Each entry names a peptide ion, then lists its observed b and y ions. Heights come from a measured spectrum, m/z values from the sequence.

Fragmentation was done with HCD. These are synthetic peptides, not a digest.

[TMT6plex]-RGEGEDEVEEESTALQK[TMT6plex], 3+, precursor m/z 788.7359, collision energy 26
504.334, 100% [y2]
874.395, 93% [b14^2]
617.418, 86% [y3]
744.836, 85% [b11^2]
930.937, 61% [b15^2]
437.217, 59% [b6^2]
376.276, 56% [y1]
688.456, 56% [y4]
838.876, 54% [b13^2]
680.315, 53% [b10^2]
615.794, 44% [b9^2]
876.535, 37% [y6]
994.966, 27% [b16^2]
501.738, 25% [b7^2]
551.272, 19% [b8^2]
1005.578, 17% [y7]
1134.620, 12% [y8]
1491.774, 10% [y11]
309.213, 8% [y3^2]
873.426, 8% [b6]
1263.663, 8% [y9]
1002.469, 7% [b7]
1101.537, 7% [b8]
1230.580, 7% [b9]
252.671, 5% [y2^2]
379.703, 5% [b5^2]
1359.623, 5% [b10]
1488.665, 5% [b11]
286.671, 3% [b3^2]
344.731, 3% [y4^2]
395.255, 3% [y5^2]
758.399, 3% [b5]
1362.731, 3% [y10]
1575.697, 3% [b12]
386.271, 2% [b1]
438.771, 2% [y6^2]
572.335, 2% [b3]
1747.782, 2% [b14]

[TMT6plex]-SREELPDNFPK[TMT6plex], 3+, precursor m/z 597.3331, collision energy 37
473.328, 100% [y2]
528.780, 72% [b7^2]
585.801, 38% [b8^2]
366.198, 30% [b4^2]
376.276, 21% [y1]
734.440, 17% [y4]
237.168, 14% [y2^2]
659.348, 11% [y9^2]
1056.552, 11% [b7]
1170.595, 11% [b8]
731.389, 10% [b4]
422.740, 9% [b5^2]
620.397, 9% [y3]
844.473, 8% [b5]
946.520, 7% [y6]
471.266, 6% [b6^2]
317.202, 5% [b1]
849.467, 5% [y5]
301.677, 4% [b3^2]
1317.664, 3% [b9]
473.763, 2% [y6^2]
602.346, 2% [b3]
310.702, 1% [y3^2]
1059.604, 1% [y7]

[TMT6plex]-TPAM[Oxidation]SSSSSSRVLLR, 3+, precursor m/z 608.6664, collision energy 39
175.119, 100% [y1]
331.218, 85% [b1]
499.308, 52% [b3]
546.312, 35% [y10^2]
589.828, 24% [y11^2]
747.391, 18% [y14^2]
401.287, 11% [y3]
459.280, 11% [y8^2]
288.203, 10% [y2]
502.796, 10% [y9^2]
646.343, 10% [b4]
825.440, 8% [b14^2]
372.248, 7% [y6^2]
415.764, 7% [y7^2]
768.898, 7% [b13^2]
662.822, 6% [b11^2]
328.732, 4% [y5^2]
663.346, 3% [y12^2]
712.356, 3% [b12^2]
733.375, 3% [b5]
820.407, 3% [b6]

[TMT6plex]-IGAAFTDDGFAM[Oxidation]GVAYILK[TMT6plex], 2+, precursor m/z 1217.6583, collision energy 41
376.276, 100% [y1]
471.313, 95% [b3]
542.350, 94% [b4]
489.360, 74% [y2]
400.276, 69% [b2]
343.254, 62% [b1]
1020.520, 53% [b8]
689.418, 43% [b5]
602.444, 31% [y3]
1077.541, 31% [b9]
836.544, 29% [y5]
765.507, 28% [y4]
905.493, 28% [b7]
790.466, 20% [b6]
1224.610, 19% [b10]
1295.647, 16% [b11]
992.634, 15% [y7]

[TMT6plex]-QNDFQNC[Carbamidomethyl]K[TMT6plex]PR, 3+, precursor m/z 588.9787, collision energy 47
587.299, 100% [b3]
120.081, 61% [immonium F]
358.229, 33% [b1]
272.172, 30% [y2]
175.119, 29% [y1]
472.272, 24% [b2]
589.819, 16% [y7^2]
734.367, 14% [b4]
862.426, 7% [b5]
903.503, 6% [y5]
789.460, 5% [y4]
976.469, 5% [b6]
629.430, 4% [y3]
704.354, 4% [y9^2]
1031.562, 4% [y6]
1136.499, 4% [b7]
315.218, 3% [y3^2]
1178.630, 3% [y7]
395.234, 2% [y4^2]
452.255, 2% [y5^2]

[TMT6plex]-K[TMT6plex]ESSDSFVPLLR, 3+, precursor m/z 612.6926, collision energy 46
503.284, 100% [b5^2]
175.119, 74% [y1]
546.800, 64% [b6^2]
620.335, 40% [b7^2]
498.340, 39% [y4]
831.509, 34% [y7]
358.739, 9% [b2^2]
401.287, 9% [y3]
1005.562, 9% [b5]
288.203, 8% [y2]
669.869, 8% [b8^2]
1092.594, 8% [b6]
1120.600, 7% [y10]
597.408, 5% [y5]
1249.642, 5% [y11]
294.218, 4% [b1^2]
744.477, 4% [y6]
402.255, 3% [b3^2]
445.771, 3% [b4^2]
587.428, 3% [b1]
946.536, 3% [y8]
1239.662, 3% [b7]
1033.568, 2% [y9]

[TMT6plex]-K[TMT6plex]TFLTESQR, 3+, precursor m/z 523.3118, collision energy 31
589.863, 100% [b6^2]
175.119, 58% [y1]
633.379, 44% [b7^2]
697.408, 43% [b8^2]
390.210, 39% [y3]
474.818, 39% [b4^2]
418.276, 38% [b3^2]
525.342, 31% [b5^2]
620.300, 26% [y5]
733.384, 25% [y6]
294.218, 22% [b1^2]
344.742, 18% [b2^2]
981.500, 17% [y8]
880.452, 14% [y7]
519.252, 6% [y4]
303.178, 3% [y2]